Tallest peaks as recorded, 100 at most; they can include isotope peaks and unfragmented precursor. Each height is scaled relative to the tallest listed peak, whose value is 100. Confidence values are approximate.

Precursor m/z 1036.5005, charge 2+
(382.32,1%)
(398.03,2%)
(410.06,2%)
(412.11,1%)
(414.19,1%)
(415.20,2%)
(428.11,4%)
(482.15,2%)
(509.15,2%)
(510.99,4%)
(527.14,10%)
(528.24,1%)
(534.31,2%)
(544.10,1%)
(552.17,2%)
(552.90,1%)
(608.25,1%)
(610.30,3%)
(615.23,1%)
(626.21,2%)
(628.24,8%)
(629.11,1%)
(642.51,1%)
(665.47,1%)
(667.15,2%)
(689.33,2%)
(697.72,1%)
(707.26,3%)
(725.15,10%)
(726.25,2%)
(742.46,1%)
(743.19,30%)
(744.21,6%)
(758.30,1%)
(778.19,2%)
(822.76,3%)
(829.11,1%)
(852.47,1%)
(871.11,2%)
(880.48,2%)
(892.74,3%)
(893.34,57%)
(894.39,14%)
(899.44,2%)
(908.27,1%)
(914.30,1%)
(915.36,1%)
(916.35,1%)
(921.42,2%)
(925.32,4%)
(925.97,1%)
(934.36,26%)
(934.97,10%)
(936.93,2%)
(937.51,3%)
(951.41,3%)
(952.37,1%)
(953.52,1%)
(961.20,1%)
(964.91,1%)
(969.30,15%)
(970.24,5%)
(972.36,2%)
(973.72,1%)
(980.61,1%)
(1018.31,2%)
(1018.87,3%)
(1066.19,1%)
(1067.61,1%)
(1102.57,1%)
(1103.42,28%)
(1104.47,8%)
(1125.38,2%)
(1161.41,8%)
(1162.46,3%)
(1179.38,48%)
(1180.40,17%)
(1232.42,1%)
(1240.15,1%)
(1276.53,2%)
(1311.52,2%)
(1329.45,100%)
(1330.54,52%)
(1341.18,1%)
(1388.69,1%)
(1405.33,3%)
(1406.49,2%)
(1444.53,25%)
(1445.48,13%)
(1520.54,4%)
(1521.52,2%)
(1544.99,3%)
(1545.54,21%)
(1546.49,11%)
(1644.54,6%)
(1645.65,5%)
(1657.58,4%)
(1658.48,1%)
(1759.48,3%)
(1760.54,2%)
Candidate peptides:
* GAALDVTDPEPLPEDHPLW | 99%
Mods: none | Calculated mass: 2070.9898 Da | Error: -1.6 ppm | Intensity explained: 84% | Backbone bonds with an ion: 10 of 18 | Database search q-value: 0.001 | From protein: Probable D-2-hydroxyacid dehydrogenase (serA2, A0A510N6W6) | Position in protein: 253-271 | Cleavage: one end was not made by the enzyme
Peaks accounted for: [(410.06, "b5-H2O+"), (428.11, "b5+"), (527.14, "b6+"), (528.24, "b6+ M+1"), (552.17, "y4+"), (610.30, "b7-H2O+"), (628.24, "b7+"), (629.11, "b7+ M+1"), (725.15, "b8-H2O+"), (726.25, "b8-H2O+ M+1"), (743.19, "b8+"), (744.21, "b8+ M+1"), (822.76, "y14++"), (893.34, "y7+"), (894.39, "y7+ M+1"), (934.36, "b18++"), (936.93, "y16++"), (951.41, "b10-H2O+"), (952.37, "b10-H2O+ M+1"), (969.30, "b10+"), (970.24, "b10+ M+1"), (1103.42, "y9+"), (1104.47, "y9+ M+1"), (1161.41, "b12-H2O+"), (1179.38, "b12+"), (1180.40, "b12+ M+1"), (1329.45, "y11+"), (1330.54, "y11+ M+1"), (1444.53, "y12+"), (1445.48, "y12+ M+1"), (1520.54, "b15+"), (1521.52, "b15+ M+1"), (1545.54, "y13+"), (1546.49, "y13+ M+1"), (1644.54, "y14+"), (1645.65, "y14+ M+1"), (1657.58, "b16+"), (1658.48, "b16+ M+1")]

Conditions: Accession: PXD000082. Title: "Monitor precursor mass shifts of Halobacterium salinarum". Species in the dataset: Halobacterium salinarum and Homo sapiens. Cells lysed; gas vesicles removed by flotation and ultracentrifugation (GV-depleted lysate); proteins trypsin-digested, C18 spin-column cleanup; LC-MS/MS on LTQ-Orbitrap XL, SEQUEST search. Experimental condition: strain: NRC-1; material: gas vesicle-depleted cell lysate; medium: complex Halobacterium medium with trace metals (CM+). The peptides come from proteins digested with trypsin. The technique used to fragment the peptides was CID. MS2 resolution: low (0.5 m/z tolerance).